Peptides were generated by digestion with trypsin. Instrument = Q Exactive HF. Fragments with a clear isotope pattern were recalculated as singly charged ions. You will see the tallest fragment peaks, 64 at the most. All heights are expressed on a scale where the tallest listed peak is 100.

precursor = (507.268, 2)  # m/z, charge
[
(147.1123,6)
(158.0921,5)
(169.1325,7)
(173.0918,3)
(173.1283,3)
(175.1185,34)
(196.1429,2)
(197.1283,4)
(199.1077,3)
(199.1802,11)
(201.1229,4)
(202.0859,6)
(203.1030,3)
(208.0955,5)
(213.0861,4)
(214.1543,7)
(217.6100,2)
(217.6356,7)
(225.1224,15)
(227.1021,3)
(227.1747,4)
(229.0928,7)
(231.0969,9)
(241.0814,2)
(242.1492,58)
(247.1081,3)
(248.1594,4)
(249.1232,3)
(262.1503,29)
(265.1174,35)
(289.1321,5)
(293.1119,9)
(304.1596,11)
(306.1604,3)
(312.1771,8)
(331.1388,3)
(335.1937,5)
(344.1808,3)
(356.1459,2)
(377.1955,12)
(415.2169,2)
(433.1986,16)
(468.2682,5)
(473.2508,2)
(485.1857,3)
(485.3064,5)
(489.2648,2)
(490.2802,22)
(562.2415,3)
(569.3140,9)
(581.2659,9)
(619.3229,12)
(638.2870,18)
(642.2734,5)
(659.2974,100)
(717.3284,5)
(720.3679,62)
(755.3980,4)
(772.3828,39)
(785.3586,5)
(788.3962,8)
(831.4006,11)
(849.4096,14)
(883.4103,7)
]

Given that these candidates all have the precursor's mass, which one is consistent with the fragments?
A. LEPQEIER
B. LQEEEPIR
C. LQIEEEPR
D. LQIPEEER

Option D: LQIPEEER. Count the b and y ions that match: 2 for A, 3 for B, 4 for C and 7 for D.

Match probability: 99%
Peak assignments:
mz,ion
158.0921,y1-NH3
175.1185,y1
199.1077,int PE-CO
214.1543,a2
225.1224,b2-NH3
227.1021,int PE
242.1492,b2
304.1596,y2
356.1459,int PEE
433.1986,y3
485.1857,int PEEE
562.2415,y4
642.2734,y5-NH3
659.2974,y5
772.3828,y6
883.4103,y7-NH3